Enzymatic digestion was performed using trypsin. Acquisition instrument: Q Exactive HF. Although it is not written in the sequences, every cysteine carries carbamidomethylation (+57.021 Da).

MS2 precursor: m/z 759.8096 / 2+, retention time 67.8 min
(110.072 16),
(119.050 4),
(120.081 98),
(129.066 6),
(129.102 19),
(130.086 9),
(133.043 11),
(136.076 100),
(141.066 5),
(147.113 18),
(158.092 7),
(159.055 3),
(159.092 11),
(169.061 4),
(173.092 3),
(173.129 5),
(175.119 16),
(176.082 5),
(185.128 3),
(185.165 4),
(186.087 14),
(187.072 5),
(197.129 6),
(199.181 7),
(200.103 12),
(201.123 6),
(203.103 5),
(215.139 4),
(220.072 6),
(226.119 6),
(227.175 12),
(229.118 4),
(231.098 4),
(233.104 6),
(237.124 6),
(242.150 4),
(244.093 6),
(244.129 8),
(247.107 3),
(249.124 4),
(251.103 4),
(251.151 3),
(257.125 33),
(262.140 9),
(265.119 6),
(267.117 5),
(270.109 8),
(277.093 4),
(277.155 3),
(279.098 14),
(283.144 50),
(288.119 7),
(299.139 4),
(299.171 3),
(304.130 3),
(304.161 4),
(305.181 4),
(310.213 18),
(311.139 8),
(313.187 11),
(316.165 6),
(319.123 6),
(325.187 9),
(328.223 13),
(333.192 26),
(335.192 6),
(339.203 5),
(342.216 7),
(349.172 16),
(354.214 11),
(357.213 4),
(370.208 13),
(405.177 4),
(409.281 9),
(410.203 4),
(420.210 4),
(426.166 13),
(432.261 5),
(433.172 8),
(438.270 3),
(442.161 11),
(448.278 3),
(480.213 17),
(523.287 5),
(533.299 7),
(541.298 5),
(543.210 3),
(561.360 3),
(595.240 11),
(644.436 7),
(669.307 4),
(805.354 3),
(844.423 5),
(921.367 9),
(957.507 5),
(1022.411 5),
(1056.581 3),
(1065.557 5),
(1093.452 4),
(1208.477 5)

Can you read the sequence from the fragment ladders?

Precursor m/z 759.8096 at 2+ works out to 1517.605 Da neutral mass.

For the y series, read from the C-terminus and start from water plus a proton (19.018):
y1 147.113: +128.095 = K
y2 262.140: +115.027 = D
y3 349.172: +87.032 = S
y4 480.213: +131.041 = M
y5 595.240: +115.027 = D
y7 921.367: +326.127 = a mass that would fit Y + Y
y8 1022.411: +101.044 = T
y9 1093.452: +71.041 = A
y10 1208.477: +115.025 = D
Beyond the last y ion, up to the whole peptide (MH+): 310.13 = a gap (could be F + Y, in either order)

b fragments, read from the N-terminus, starting with one proton (1.007):
b2 311.139: +310.132 = a gap (could be F + Y, in either order)
b3 426.166: +115.027 = D

The steps fix [310.132]DAT[326.127]DMSDK, where a mass stands for residues that they leave open.

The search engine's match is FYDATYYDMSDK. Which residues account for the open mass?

310.132 = FY (calculated 310.132)
326.127 = YY (calculated 326.127)
Its calculated mass is 1517.602 Da, and the precursor gives 1517.605.

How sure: near certain, 99%
Fragment matches:
- imm(F), 120.081
- y1-H2O, 129.102
- y1-NH3, 130.086
- imm(Y), 136.076
- y1, 147.113
- y2-H2O, 244.129
- y2, 262.140
- int. DAT-H2O, 270.109
- a2, 283.144
- int. DAT, 288.119
- b2, 311.139
- y3, 349.172
- b3, 426.166
- int. YYD, 442.161
- y4, 480.213
- int. TYYD, 543.210
- y5, 595.240
- y7, 921.367
- y8, 1022.411
- y9, 1093.452
- y10, 1208.477